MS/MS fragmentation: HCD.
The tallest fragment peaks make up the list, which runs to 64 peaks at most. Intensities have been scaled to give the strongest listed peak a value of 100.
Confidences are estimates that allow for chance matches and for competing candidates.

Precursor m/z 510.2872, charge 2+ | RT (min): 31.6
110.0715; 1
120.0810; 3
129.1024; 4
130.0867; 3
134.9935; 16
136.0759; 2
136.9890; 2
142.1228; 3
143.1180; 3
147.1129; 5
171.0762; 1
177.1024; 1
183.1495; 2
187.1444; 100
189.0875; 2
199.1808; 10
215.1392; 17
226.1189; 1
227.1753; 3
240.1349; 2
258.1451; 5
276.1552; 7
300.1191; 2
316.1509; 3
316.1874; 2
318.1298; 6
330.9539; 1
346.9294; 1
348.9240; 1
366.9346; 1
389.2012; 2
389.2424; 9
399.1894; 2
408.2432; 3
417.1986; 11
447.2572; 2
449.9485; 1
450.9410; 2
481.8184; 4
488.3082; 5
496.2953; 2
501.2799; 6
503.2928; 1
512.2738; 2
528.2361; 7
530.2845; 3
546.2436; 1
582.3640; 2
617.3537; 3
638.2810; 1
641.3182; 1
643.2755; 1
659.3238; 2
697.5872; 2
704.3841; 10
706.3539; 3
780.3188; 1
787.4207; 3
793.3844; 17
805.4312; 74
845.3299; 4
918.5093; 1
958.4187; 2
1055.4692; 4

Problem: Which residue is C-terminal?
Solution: K, lysine.

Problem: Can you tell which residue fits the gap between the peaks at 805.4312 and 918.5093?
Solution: Between the peaks lies a gap of 113.0781, matching leucine or isoleucine (L/I), for which the residue mass is 113.0841.

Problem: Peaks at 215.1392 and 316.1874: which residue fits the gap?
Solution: Taking the difference yields 101.0482, in agreement with threonine (T), residue mass 101.0477.

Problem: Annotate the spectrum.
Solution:
147.1129  y_1
276.1552  y_2
389.2424  y_3
488.3082  y_4
617.3537  y_5
704.3841  y_6
805.4312  y_7
918.5093  y_8
215.1392  b_2
316.1874  b_3
129.1024  y_1-H2O
130.0867  y_1-NH3
258.1451  y_2-H2O
787.4207  y_7-H2O
187.1444  a_2
501.2799  prec-H2O^2+
171.0762  internal TS-H2O
189.0875  internal TS
300.1191  internal TSE-H2O
316.1509  internal SEV
318.1298  internal TSE
417.1986  internal TSEV

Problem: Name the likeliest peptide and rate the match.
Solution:
  TITSEVIEK (99%)

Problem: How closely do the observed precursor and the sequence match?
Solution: +5.1 ppm, based on a calculated m/z of 510.2846.

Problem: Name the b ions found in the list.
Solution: b2 and b3.